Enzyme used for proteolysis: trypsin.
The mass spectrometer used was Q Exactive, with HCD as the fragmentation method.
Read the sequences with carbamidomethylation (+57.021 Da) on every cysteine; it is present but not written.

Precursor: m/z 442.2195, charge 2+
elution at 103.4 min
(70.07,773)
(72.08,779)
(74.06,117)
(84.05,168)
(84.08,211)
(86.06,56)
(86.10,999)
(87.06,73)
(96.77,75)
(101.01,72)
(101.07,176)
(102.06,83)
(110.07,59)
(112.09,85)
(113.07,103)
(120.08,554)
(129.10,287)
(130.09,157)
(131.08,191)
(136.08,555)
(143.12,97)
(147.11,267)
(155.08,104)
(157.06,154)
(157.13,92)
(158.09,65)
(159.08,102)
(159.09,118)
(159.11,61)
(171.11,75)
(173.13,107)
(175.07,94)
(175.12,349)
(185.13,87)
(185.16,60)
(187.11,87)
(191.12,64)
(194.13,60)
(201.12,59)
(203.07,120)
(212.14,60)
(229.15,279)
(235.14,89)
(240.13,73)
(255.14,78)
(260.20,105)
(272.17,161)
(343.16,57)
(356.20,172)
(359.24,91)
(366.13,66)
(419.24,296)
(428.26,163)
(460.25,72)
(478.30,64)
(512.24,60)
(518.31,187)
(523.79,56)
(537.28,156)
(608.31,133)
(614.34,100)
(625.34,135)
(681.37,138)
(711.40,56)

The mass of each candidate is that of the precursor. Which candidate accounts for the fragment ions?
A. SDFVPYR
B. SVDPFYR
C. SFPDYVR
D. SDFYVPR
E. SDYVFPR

SDYVFPR, listed as E.

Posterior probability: 0.98
Ions assigned: 72.08 (immonium V); 70.07 (immonium P); 136.08 (immonium Y); 120.08 (immonium F); 175.12 (y_1+); 419.24 (y_3+); 518.31 (y_4+); 272.17 (y_2+); 681.37 (y_5+); 203.07 (b_2+); 175.07 (a_2+); 112.09 (immonium R-NH3); 255.14 (y_2-NH3+); 366.13 (b_3+); 158.09 (y_1-NH3+)